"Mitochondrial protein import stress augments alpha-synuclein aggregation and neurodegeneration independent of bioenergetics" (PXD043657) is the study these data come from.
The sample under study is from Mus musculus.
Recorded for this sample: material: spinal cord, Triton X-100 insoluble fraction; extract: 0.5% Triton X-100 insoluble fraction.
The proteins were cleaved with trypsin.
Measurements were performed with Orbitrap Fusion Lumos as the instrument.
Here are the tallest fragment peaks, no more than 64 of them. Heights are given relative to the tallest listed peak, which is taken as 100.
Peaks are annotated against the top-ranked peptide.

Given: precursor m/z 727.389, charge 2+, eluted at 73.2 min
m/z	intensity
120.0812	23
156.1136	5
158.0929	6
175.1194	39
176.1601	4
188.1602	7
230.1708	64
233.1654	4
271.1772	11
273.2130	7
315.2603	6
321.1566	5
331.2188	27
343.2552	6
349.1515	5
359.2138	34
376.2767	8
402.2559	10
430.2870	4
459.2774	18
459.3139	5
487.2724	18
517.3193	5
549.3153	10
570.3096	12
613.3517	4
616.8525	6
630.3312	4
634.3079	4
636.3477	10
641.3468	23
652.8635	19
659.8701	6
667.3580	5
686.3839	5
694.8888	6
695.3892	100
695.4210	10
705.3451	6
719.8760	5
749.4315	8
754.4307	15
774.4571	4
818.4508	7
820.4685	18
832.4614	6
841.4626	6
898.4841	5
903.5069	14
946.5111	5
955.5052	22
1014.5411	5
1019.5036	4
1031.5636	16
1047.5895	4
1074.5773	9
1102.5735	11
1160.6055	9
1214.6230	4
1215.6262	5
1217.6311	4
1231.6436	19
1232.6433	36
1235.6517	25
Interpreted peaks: 120.0812 [immonium F]; 158.0929 [y1-NH3]; 175.1194 [y1]; 230.1708 [cleaved tag]; 271.1772 [y2-NH3]; 331.2188 [a1]; 349.1515 [internal-SGGF]; 359.2138 [b1]; 459.2774 [a2]; 487.2724 [b2]; 549.3153 [y5]; 570.3096 [b3-CH4SO]; 634.3079 [b3]; 636.3477 [y6]; 641.3468 [b4-CH4SO]; 695.3892 [parent-CH4SO++]; 705.3451 [b4]; 749.4315 [y7]; 754.4307 [b5-CH4SO]; 820.4685 [y8]; 841.4626 [b6-CH4SO]; 898.4841 [b7-CH4SO]; 903.5069 [y9-CH4SO]; 955.5052 [b8-CH4SO]; 1019.5036 [b8]; 1031.5636 [y10-CH4SO]; 1102.5735 [b9-CH4SO]
Candidate peptides:
1) (tmt)-EQM(ox)AISGGFIR, almost certain, 99%
Modifications: a TMT 6/10/11-plex tag on the N-terminus and oxidation on M3; Theoretical neutral mass: 1452.7598 Da; Explained intensity: 65%; Backbone bonds with an ion: 8 of 10; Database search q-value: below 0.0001; Protein: Synaptosomal-associated protein 25 (Snap25, P60879); Location: 125-135; Organism: Mus musculus; Measured neutral mass: 1452.763 Da; Order not shown by the fragments: F9-I10